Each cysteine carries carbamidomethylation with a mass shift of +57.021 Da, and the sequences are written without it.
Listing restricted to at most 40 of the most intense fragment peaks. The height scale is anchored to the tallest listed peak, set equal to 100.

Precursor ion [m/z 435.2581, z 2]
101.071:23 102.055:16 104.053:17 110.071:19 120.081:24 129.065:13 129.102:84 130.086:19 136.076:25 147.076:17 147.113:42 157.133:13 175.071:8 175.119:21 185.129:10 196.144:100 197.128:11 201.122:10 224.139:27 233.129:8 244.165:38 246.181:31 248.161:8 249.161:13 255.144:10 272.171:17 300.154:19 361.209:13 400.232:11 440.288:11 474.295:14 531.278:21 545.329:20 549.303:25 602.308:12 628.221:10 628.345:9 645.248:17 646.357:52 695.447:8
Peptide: SSAALPVPK - 99%
Modifications: none
Theoretical neutral mass: 868.5018 Da
Precursor mass error: -0.2 ppm
Bond coverage: 4 of 8
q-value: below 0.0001
Protein's organism: Cupriavidus metallidurans
Neutral mass: 868.502 Da
Order not fixed by the main ion series: A3-L5, P6-V7
Fragment annotation: y1-H2O+ at 129.102, y1+ at 147.113, y2+ at 244.165, y1-NH3+ at 130.086, a2+ at 147.076, y4+ at 440.288, b2+ at 175.071, y7+ at 695.447

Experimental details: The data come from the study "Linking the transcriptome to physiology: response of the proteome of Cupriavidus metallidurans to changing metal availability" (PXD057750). Sample source (organism): Cupriavidus metallidurans CH34. Sample conditions: medium: Tris-buffered mineral salt medium with sodium gluconate. The digestion used trypsin. Spectra were recorded on Orbitrap Exploris 480 using HCD fragmentation.